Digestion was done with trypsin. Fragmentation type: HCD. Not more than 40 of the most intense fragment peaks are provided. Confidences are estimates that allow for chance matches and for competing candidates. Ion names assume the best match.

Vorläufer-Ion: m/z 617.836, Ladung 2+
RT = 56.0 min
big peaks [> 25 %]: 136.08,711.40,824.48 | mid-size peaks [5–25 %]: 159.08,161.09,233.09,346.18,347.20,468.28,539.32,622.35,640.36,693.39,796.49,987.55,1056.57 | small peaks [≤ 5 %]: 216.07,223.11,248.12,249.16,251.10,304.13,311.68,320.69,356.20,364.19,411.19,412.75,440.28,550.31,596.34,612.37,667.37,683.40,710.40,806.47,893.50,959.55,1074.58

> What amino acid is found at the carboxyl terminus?
Alanine, symbol A.

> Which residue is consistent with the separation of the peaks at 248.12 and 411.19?
With a residue mass of 163.06, tyrosine (Y) matches the gap of 163.07.

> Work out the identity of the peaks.
711.40 b4 | 824.48 b5 | 136.08 immonium Y | 640.36 b3 | 622.35 b3-H2O | 159.08 internal-SA | 233.09 internal-YS-H2O | 693.39 b4-H2O | 987.55 b6 | 468.28 b1 | 539.32 b2 | 161.09 y2 | 346.18 internal-LYS-H2O | 1056.57 b7-H2O | 796.49 a5 | 251.10 internal-YS | 683.40 a4 | 248.12 y3 | 959.55 a6 | 223.11 internal-YS-CO | 1074.58 b7 | 440.28 a1 | 806.47 b5-H2O | 411.19 y4 | 364.19 internal-LYS | 612.37 a3

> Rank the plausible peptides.
1. (tmtpro)-YATALYSAA	99%